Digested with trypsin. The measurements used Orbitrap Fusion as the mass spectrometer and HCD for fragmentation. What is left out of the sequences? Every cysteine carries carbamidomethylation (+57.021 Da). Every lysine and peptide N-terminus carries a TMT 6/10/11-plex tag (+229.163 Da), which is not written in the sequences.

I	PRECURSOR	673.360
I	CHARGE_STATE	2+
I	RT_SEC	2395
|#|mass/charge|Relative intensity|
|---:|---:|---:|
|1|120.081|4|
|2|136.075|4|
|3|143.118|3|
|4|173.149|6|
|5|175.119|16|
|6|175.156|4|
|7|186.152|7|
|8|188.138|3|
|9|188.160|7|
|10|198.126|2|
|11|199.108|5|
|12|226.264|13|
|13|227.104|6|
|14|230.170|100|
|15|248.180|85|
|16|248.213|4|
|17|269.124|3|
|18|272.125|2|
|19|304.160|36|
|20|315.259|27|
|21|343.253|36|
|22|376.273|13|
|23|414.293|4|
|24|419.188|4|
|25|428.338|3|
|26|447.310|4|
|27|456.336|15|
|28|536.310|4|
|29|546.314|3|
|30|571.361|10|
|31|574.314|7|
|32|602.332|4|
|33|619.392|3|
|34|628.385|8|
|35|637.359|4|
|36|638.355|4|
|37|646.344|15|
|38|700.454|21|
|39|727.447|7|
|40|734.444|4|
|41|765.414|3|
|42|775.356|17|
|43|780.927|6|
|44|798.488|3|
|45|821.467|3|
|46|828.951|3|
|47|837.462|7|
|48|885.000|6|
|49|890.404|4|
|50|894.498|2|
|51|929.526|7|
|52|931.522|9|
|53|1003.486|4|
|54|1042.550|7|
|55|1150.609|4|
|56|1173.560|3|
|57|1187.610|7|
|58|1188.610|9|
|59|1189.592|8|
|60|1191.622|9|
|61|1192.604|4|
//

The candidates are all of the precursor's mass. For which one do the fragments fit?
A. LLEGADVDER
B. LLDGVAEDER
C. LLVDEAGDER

B - LLDGVAEDER. b and y ions matched in the spectrum: 7 for A, 11 for B and 7 for C.

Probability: 0.99
Identified fragments: {"175.119": "y1", "230.170": "tag ion", "272.125": "internal-DGV", "304.160": "y2", "315.259": "a1", "343.253": "b1", "419.188": "y3", "428.338": "a2", "456.336": "b2", "571.361": "b3", "628.385": "b4", "727.447": "b5", "775.356": "y7", "798.488": "b6", "1042.550": "b8"}